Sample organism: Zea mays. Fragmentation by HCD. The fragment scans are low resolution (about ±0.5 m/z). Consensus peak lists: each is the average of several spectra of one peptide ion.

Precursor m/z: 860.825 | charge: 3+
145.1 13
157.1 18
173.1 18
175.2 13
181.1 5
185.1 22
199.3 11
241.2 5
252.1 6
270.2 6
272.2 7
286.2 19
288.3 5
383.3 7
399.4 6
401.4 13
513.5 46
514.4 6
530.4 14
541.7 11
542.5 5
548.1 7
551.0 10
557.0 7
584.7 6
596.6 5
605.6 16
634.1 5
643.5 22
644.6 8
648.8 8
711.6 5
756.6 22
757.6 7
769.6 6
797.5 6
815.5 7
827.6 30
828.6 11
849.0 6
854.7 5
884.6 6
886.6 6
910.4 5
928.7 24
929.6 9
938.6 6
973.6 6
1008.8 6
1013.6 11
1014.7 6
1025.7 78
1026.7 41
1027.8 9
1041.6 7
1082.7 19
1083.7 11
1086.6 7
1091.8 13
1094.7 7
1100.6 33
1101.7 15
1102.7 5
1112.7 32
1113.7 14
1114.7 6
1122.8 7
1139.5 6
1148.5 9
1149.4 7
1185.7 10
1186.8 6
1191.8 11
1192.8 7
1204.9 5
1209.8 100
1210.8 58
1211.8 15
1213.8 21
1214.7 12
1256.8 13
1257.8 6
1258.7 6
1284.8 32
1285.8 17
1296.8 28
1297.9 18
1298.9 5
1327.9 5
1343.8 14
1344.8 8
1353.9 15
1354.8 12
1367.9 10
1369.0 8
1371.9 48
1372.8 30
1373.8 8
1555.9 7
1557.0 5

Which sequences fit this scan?
* TALLTLRDESLASPSPTALLELLR | near certain

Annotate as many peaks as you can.
157.1: y1-H2O | 173.1: b2 | 175.2: y1 | 270.2: y2-H2O | 286.2: b3 | 288.3: y2 | 383.3: y3-H2O | 399.4: b4 | 401.4: y3 | 513.5: y9^2+ | 530.4: y4 | 551.0: b10^2+ | 557.0: y10^2+ | 605.6: y11^2+ | 643.5: y5 | 644.6: y5 iso1 | 648.8: y12^2+ | 756.6: y6 | 757.6: y6 iso1 | 769.6: b7 | 827.6: y7 | 828.6: y7 iso1 | 849.0: y16^2+ | 884.6: b8 | 928.7: y8 | 929.6: y8 iso1 | 1008.8: y9-NH3 | 1013.6: b9 | 1014.7: b9 iso1 | 1025.7: y9 | 1026.7: y9 iso1 | 1082.7: b10-H2O or y20-H2O^2+ | 1091.8: y20^2+ | 1094.7: y10-H2O | 1100.6: b10 | 1101.7: b10 iso1 | 1112.7: y10 | 1113.7: y10 iso1 | 1148.5: y21^2+ | 1185.7: a11 | 1191.8: y11-H2O | 1204.9: y22^2+ | 1209.8: y11 | 1210.8: y11 iso1 | 1213.8: b11 | 1214.7: b11 iso1 | 1284.8: b12 | 1285.8: b12 iso1 | 1296.8: y12 | 1297.9: y12 iso1 | 1367.9: y13 | 1369.0: y13 iso1 | 1371.9: b13 | 1372.8: b13 iso1 | 1555.9: b15 | 1557.0: b15 iso1